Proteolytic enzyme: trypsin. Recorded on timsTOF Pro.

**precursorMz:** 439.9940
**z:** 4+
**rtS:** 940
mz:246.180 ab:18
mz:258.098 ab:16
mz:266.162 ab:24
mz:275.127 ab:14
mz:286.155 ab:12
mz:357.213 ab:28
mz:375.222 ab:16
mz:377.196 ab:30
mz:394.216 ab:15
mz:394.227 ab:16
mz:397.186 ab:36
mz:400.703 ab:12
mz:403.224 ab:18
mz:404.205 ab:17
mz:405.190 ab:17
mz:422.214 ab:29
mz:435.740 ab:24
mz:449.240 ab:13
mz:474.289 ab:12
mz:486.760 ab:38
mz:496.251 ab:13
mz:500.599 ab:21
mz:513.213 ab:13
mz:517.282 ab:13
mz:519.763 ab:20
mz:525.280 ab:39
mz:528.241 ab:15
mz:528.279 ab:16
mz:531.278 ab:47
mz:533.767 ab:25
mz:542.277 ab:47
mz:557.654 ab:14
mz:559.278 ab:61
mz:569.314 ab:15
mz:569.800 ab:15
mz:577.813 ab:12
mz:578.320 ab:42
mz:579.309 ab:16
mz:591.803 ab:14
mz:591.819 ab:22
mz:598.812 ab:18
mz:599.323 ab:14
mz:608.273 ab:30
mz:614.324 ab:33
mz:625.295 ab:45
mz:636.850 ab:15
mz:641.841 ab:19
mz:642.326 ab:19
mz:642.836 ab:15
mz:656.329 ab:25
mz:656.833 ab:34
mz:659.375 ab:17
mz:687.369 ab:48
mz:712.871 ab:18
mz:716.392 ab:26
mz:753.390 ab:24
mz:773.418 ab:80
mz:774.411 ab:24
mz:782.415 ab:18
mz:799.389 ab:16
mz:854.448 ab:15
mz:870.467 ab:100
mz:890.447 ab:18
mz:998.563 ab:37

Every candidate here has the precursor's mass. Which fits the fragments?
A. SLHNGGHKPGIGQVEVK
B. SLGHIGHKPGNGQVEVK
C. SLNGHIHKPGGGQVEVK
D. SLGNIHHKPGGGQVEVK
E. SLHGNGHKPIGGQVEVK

(D)
b and y ions matched: 5 for A, 7 for B, 10 for C, 12 for D and 6 for E.

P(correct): 0.99
Peak labels: 246.180 y2, 357.213 y3-H2O, 375.222 y3, 422.214 int GNIH, 435.740 y9++, 474.289 y4, 496.251 int PGGGQV, 500.599 y14+++, 569.800 b12-NH3++, 636.850 y12++, 642.326 b13++, 659.375 y6, 716.392 y7, 773.418 y8, 870.467 y9, 998.563 y10